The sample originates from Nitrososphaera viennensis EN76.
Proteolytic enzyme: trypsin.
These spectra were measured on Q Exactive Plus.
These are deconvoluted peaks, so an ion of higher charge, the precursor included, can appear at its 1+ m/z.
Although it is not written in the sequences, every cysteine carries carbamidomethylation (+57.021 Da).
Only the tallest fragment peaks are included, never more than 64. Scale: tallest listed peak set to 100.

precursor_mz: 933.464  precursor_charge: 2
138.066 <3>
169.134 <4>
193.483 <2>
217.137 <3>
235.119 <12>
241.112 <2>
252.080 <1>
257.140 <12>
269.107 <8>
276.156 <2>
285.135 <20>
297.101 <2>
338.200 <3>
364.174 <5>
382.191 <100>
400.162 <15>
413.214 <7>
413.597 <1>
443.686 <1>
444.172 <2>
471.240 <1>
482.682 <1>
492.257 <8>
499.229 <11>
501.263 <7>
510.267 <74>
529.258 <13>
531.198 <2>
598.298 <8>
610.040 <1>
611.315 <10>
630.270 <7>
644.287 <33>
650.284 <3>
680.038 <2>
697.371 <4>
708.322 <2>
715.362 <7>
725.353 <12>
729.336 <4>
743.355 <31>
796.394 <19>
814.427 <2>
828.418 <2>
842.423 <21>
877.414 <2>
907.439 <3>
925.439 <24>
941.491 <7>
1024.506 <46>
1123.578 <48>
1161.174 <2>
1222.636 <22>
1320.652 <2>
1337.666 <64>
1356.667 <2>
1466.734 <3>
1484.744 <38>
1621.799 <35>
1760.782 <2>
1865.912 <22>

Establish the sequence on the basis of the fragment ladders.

For precursor m/z 933.464 and charge 2+: neutral mass 1864.913 Da.

y series | from C-terminus | start H2O + H+ (19.018):
y2 276.156: +257.138 = tentatively E + K, or R + T, order unknown
y3 413.214: +137.058 = H
y4 510.267: +97.053 = P
y5 611.315: +101.048 = T
y6 725.353: +114.038 = N
y7 796.394: +71.041 = A
y8 925.439: +129.045 = E
y9 1024.506: +99.067 = V
y10 1123.578: +99.072 = V
y11 1222.636: +99.058 = V
y12 1337.666: +115.030 = D
y13 1484.744: +147.078 = F
y14 1621.799: +137.055 = H
How far from the last y ion to MH+? 244.12 = tentatively F + P, or L/I + M, order unknown

With a proton (1.007) as the starting point, the b ladder from the N-terminus reads:
b ion 382.191: +381.184 = an open gap
b ion 529.258: +147.067 = F
b ion 644.287: +115.029 = D
b ion 743.355: +99.068 = V
b ion 842.423: +99.068 = V
b ion 941.491: +99.068 = V
b ion 1356.667: +415.176 = an open gap

So far the sequence reads <gap 244.12>HFDVVVEANTPH<gap 257.138>, with masses in place of the unread parts.

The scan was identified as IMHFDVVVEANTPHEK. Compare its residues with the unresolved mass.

244.12 Da is IM, whose residues add up to 244.125.
257.138 Da is EK, whose residues add up to 257.138.
Peptide mass: 1864.914 Da (calculated).

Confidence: 99%
Interpreted peaks: 217.137: a2 | 235.119: int. PH | 241.112: int. MH-28 | 257.140: int. HF-28 | 269.107: int. MH | 276.156: y2 | 285.135: int. HF | 382.191: b3 | 400.162: int. HFD | 413.214: y3 | 492.257: y4-18 | 499.229: int. HFDV | 501.263: a4 | 510.267: y4 | 529.258: b4 | 531.198: int. MHFD | 611.315: y5 | 644.287: b5 | 715.362: a6 | 725.353: y6 | 743.355: b6 | 796.394: y7 | 814.427: a7 | 842.423: b7 | 925.439: y8 | 941.491: b8 | 1024.506: y9 | 1123.578: y10 | 1222.636: y11 | 1320.652: y12-17 | 1337.666: y12 | 1356.667: b12 | 1466.734: y13-18 | 1484.744: y13 | 1621.799: y14 | 1865.912: precursor